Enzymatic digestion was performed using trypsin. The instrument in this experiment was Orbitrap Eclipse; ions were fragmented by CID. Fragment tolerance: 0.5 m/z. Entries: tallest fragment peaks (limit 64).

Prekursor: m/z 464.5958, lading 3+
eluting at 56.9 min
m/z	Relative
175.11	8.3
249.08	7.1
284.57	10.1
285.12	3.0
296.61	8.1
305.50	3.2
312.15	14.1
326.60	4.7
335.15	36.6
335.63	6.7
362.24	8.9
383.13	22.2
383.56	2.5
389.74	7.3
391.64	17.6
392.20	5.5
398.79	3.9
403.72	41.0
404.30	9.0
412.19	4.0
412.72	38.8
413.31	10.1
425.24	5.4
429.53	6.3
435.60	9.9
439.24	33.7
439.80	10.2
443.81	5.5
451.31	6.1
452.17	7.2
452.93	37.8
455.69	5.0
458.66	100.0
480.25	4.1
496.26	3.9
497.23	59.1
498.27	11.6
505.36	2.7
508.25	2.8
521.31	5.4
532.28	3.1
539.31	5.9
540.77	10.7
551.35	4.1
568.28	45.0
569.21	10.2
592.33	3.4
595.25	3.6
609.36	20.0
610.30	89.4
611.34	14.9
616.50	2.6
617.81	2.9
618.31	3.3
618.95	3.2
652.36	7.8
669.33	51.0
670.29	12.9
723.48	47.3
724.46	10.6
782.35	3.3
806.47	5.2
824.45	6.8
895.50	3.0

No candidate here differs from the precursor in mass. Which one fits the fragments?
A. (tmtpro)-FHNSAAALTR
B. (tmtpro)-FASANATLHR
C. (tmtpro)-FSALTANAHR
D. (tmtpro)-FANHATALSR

Choice C, (tmtpro)-FSALTANAHR. For the b and y ions, the match counts are 4 for A, 9 for B, 18 for C and 5 for D.

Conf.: 0.99
Fragment annotation: {"175.11": "y1", "312.15": "y2", "383.13": "y3", "497.23": "y4", "249.08": "y4(2+)", "568.28": "y5", "284.57": "y5(2+)", "669.33": "y6", "335.15": "y6(2+)", "782.35": "y7", "391.64": "y7(2+)", "452.17": "b1", "539.31": "b2", "610.30": "b3", "723.48": "b4", "362.24": "b4(2+)", "824.45": "b5", "412.72": "b5(2+)", "895.50": "b6", "505.36": "b7(2+)", "540.77": "b8(2+)", "609.36": "b9(2+)", "480.25": "y4-NH3", "521.31": "b2-H2O", "592.33": "b3-H2O", "806.47": "b5-H2O", "403.72": "b5-H2O(2+)", "439.24": "b6-H2O(2+)", "496.26": "b7-H2O(2+)", "458.66": "parent-H2O(3+)", "498.27": "y4+i", "569.21": "y5+i", "611.34": "b3+i", "670.29": "y6+i", "724.46": "b4+i"}